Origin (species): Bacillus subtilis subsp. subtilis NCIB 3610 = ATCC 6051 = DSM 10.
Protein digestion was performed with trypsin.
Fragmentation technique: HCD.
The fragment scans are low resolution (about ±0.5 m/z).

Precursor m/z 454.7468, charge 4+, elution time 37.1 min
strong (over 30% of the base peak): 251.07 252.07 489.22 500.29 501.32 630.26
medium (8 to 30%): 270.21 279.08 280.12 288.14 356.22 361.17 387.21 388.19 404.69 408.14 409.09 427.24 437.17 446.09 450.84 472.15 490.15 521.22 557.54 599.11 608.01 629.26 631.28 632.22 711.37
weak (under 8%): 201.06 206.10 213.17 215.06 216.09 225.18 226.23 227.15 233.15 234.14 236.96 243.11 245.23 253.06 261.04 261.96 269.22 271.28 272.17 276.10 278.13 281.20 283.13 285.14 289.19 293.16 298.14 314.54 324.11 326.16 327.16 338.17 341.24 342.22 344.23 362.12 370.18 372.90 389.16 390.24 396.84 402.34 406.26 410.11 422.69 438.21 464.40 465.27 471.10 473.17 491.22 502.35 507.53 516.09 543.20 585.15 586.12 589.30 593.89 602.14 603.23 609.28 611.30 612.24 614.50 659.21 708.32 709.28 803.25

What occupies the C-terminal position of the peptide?
Arginine, symbol R.

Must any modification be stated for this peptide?
Modifications to report: none.

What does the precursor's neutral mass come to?
First m/z − 1.00728, then × 4: 1814.958 Da.

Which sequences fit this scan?
GVLVDHHGIANTLQWR - 0.99

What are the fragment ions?
m/z 489.22: y3+
m/z 501.32: y8++
m/z 500.29: b10++
m/z 557.54: b11++
m/z 490.15: y3+ isotope
m/z 608.01: b12++
m/z 361.17: y2+
m/z 408.14: b8++
m/z 270.21: b3+
m/z 472.15: y3-NH3+
m/z 362.12: y2+ isotope
m/z 473.17: y3-NH3+ isotope

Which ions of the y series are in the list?
y2, y3 and y8.

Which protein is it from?
Plipastatin synthase subunit B (ppsB, P39846), residues 624 to 639.

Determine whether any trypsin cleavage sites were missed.
None were missed.

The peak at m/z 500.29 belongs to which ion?
m/z 500.29 is b10++: the first 10 residues (GVLVDHHGIA), charge 2+.